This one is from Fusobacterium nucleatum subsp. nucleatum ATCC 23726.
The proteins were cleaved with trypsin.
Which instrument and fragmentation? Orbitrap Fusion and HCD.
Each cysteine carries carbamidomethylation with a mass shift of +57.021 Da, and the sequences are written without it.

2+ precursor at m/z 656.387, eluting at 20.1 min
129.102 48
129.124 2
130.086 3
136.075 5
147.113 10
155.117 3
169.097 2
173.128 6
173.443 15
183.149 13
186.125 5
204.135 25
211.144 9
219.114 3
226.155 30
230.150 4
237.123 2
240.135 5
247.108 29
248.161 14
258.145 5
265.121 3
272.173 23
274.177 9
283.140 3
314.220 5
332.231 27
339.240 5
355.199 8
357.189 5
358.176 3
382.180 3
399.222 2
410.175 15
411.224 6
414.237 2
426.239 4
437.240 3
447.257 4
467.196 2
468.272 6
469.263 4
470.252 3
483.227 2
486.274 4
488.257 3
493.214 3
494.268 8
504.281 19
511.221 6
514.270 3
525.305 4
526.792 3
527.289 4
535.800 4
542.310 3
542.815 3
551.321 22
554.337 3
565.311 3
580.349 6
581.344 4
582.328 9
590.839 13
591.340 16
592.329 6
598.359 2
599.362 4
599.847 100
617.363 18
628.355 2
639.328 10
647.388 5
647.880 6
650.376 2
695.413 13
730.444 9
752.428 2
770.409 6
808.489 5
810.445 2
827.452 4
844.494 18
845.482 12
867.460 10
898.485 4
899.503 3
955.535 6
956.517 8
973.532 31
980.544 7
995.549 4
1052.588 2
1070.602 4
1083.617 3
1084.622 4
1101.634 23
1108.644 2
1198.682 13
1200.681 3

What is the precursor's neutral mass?
Using (m/z − 1.00728) × 2, the mass is 1310.759 Da.

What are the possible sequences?
IPKENLLGDKGK, very high, 99%

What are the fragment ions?
129.102 (y1-H2O+) | 130.086 (y1-NH3+) | 147.113 (y1+) | 183.149 (a2+) | 186.125 (y2-H2O+) | 204.135 (y2+) | 211.144 (b2+) | 226.155 (internal PK) | 230.150 (internal KE-CO) | 240.135 (internal KE-H2O) | 258.145 (internal KE) | 314.220 (y3-H2O+) | 332.231 (y3+) | 339.240 (b3+) | 355.199 (internal PKE) | 399.222 (internal LLGD) | 414.237 (y8-NH3++) | 447.257 (y4+) | 486.274 (y5-H2O+) | 504.281 (y5+) | 542.310 (y10-H2O++) | 542.815 (y10-H2O++ 13C) | 551.321 (y10++) | 582.328 (b5+) | 590.839 (y11-H2O++) | 591.340 (y11-NH3++) | 599.362 (y6-H2O+) | 599.847 (y11++) | 617.363 (y6+) | 647.388 (p-H2O++) | 647.880 (p-NH3++) | 695.413 (b6+) | 730.444 (y7+) | 808.489 (b7+) | 827.452 (y8-NH3+) | 844.494 (y8+) | 955.535 (y9-H2O+) | 956.517 (y9-NH3+) | 973.532 (y9+) | 980.544 (b9+) | 1083.617 (y10-H2O+) | 1101.634 (y10+) | 1108.644 (b10+) | 1198.682 (y11+)

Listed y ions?
y1, y2, y3, y4, y5, y6, y7, y8, y9, y10 and y11.

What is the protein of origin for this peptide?
Acyl-CoA dehydrogenase, C-terminal domain protein (bcd2, D5RDU9), residues 221 to 232.

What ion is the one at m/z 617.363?
Peak m/z 617.363 -> y6+: the last 6 residues (LGDKGK), charge 1+.

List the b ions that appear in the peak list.
b2, b3, b5, b6, b7, b9 and b10.